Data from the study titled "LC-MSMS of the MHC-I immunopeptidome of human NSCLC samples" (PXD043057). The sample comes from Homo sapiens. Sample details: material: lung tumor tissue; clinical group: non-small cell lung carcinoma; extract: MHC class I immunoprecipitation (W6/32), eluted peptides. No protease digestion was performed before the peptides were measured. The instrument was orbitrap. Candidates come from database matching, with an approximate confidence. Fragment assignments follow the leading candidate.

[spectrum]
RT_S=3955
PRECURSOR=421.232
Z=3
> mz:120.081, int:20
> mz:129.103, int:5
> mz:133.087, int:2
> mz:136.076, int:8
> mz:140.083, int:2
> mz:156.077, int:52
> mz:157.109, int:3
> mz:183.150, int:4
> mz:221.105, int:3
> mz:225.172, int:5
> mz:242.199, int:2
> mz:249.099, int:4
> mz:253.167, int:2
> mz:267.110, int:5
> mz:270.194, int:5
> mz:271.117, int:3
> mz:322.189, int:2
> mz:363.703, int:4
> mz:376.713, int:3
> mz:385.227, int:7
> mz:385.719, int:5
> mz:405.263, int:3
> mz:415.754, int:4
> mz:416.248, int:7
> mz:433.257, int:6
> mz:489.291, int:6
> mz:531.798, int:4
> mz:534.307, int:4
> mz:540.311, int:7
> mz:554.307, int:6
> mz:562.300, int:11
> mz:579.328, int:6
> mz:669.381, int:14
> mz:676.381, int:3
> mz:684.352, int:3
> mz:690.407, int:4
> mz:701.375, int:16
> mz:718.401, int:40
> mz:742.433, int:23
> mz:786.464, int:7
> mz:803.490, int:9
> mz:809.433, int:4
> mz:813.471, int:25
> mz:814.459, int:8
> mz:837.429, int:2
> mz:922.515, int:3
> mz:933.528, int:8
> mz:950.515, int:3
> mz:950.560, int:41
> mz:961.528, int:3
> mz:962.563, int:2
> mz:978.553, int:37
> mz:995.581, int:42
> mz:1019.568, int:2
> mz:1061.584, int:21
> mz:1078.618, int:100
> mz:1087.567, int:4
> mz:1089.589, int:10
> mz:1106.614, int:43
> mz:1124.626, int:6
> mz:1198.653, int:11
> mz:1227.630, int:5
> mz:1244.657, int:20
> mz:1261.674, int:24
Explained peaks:
- y1 +H, 156.077
- b2 +RL, 270.194
- b3 +Y, 433.257
- b4 +E, 562.300
- b5 +R, 718.401
- b6^2 +L, 416.248
- b7 +F, 978.553
- b8 +Q, 1106.614
- y2-NH3, 267.110
- y8-H2O, 1087.567
- b2-NH3, 253.167
- b5-NH3, 701.375
- b6-H2O, 813.471
- b6-NH3, 814.459
- b7-NH3, 961.528
- b8-NH3, 1089.589
- a2, 242.199
- a3, 405.263
- a4, 534.307
- a5, 690.407
- a7, 950.560
- a8, 1078.618
- imm. F, 120.081
- imm. Y, 136.076
Match: RLYERLFQH
Confidence: 0.99
Mods: none | Formula: C58H88N18O14 | Intensity explained: 61% | Bond coverage: 7 of 8 | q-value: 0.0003 | Species: Homo sapiens | Order not fixed by the main ion series: R1-L2